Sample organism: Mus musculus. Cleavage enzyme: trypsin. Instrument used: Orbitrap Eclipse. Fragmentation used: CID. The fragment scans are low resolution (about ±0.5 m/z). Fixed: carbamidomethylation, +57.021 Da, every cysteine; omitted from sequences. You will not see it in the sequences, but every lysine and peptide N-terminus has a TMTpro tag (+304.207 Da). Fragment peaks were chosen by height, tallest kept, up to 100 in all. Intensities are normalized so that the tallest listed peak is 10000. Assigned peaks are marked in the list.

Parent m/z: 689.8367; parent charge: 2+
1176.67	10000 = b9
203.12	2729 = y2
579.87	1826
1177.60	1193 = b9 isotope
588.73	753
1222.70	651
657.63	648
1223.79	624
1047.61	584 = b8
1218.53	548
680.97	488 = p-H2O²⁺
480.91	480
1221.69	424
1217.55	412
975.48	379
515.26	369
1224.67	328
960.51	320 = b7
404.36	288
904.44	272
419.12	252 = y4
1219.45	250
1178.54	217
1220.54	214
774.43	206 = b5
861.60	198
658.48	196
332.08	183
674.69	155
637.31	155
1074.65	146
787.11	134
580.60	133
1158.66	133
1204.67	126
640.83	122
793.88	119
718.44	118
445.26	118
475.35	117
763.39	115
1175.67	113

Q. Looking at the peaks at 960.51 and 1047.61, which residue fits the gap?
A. The residue mass of serine (S) is 87.03, which matches the gap of 87.10.

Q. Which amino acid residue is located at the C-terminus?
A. S (serine).

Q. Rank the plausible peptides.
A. PVSDADASEPS (confidence 0.98)

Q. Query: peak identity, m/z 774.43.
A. m/z 774.43 is labelled b5, which refers to the first 5 residues (PVSDA), charge 1+.

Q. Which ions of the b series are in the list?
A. b5, b7, b8 and b9.

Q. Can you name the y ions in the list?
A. y2 and y4.